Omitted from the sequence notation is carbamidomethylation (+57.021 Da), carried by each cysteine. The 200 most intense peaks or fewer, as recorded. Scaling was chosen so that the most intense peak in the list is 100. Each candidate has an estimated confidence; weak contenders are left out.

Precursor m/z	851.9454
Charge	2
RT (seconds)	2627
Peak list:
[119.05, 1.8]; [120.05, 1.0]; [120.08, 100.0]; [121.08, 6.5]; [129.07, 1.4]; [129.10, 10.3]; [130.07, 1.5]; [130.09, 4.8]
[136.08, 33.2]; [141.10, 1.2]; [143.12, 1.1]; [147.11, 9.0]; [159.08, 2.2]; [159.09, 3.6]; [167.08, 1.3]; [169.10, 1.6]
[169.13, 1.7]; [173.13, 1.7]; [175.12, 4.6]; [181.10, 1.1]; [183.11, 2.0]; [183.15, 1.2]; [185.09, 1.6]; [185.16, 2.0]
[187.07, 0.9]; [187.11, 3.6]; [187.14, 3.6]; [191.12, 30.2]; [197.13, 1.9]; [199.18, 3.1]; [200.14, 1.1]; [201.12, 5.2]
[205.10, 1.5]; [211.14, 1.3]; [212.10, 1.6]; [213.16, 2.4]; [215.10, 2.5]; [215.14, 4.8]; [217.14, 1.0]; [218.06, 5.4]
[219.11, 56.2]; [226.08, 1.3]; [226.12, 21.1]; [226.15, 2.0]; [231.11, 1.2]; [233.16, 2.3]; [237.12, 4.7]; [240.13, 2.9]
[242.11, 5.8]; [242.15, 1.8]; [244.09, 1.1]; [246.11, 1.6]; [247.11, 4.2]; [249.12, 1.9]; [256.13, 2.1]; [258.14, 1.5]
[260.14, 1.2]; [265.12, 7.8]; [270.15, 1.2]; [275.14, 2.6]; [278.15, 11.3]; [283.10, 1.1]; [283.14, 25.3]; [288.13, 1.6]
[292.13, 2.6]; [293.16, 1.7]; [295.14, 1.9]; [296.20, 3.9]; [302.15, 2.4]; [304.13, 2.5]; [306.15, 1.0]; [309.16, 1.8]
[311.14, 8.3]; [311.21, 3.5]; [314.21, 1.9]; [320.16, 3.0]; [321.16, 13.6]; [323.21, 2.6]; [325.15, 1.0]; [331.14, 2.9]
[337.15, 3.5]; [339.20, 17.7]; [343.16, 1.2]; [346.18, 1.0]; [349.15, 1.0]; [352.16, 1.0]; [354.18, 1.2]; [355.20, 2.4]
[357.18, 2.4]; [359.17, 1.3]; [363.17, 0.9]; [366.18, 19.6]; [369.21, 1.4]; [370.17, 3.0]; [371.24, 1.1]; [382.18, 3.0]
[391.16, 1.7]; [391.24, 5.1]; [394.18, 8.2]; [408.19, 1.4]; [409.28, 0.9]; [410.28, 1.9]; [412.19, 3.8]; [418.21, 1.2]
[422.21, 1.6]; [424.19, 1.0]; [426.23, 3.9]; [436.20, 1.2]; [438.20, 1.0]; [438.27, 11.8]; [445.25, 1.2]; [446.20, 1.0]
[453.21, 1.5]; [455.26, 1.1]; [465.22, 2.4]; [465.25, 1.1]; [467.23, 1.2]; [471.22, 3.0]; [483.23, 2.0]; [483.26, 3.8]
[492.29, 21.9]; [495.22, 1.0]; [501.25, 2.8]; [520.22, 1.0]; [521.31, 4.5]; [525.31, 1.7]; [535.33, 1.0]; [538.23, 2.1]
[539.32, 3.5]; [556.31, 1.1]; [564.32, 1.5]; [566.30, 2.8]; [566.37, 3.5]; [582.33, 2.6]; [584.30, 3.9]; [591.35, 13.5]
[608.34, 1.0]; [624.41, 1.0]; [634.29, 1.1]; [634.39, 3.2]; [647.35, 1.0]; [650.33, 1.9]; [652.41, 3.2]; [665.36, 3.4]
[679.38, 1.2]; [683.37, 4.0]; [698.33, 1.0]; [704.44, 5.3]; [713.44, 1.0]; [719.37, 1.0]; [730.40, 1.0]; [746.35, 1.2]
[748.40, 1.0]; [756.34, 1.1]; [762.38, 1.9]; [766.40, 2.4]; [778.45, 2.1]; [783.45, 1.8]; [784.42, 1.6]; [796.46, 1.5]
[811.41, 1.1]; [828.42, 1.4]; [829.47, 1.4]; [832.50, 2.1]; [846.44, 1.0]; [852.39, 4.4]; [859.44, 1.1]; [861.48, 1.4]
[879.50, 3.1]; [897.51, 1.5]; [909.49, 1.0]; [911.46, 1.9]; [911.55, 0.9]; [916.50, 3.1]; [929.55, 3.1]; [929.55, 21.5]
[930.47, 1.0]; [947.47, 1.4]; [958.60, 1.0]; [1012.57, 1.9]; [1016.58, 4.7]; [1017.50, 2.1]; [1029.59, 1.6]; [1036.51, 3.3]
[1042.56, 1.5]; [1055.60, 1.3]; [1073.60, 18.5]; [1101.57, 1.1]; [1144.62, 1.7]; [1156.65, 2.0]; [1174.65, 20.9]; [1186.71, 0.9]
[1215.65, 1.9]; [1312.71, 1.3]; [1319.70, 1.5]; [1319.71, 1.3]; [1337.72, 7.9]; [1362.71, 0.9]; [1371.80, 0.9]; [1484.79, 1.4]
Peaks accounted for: imm(F) 120.08, imm(F) 13C 121.08, y(1)-H2O 129.10, y(1)-NH3 130.09, imm(Y) 136.08, y(1) 147.11, internal TG 159.08, internal SP-H2O 167.08, internal VT-CO 173.13, internal VT-H2O 183.11, internal SP 185.09, internal IV-CO 185.16, internal TL-CO 187.14, a(2) 191.12, internal TL-H2O 197.13, internal VT 201.12, internal IV 213.16, internal TL 215.14, b(2) 219.11, internal PQ 226.12, internal YT-CO 237.12, internal GSP 242.11, internal QI 242.15, internal TGS 246.11, internal YT-H2O 247.11, y(2)-H2O 260.14, internal YT 265.12, y(2) 278.15, internal FY-CO 283.14, internal IVT-H2O 296.20, internal FY 311.14, internal IVT 314.21, internal PQI 339.20, internal TGSP 343.16, internal TLM 346.18, b(3) 366.18, internal GSPQ 370.17, internal AFY 382.18, y(3) 391.24, internal FYT-H2O 394.18, internal FYT 412.19, internal SPQI 426.23, internal PQIV 438.27, internal VTLM 445.25, internal AFYT 483.23, y(4) 492.29, internal PQIVT 539.32, y(5) 591.35, internal PQIVTL 652.41, y(6) 704.44, b(7)-H2O 756.34, y(7) 832.50, y(8)-H2O 911.55, y(8) 929.55, y(9) 1016.58, y(10)-H2O 1055.60, y(10) 1073.60, y(11)-H2O 1156.65, y(11) 1174.65, y(12)-H2O 1319.70, y(12) 1337.72, y(13) 1484.79
Peptide: FAFYTGSPQIVTLMK
Confidence in the match: 99%
Competing matches: nothing close
Elemental formula: C81H123N17O21S; Precursor mass error: -2.2 ppm; Explained intensity: 69%; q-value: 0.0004; Protein match: Ring-infected erythrocyte surface antigen (PF3D7_1149200, Q8IHN1); Location: 661-675; Neutral mass: 1701.876 Da

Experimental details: Sample source (organism): Plasmodium falciparum 3D7. Recorded for this sample: strain: 3D7; genotype: PfMed31 HA-tagged; treatment: bait: PfMed31-HA. Enzyme used for proteolysis: trypsin. The instrument in this experiment was Q Exactive.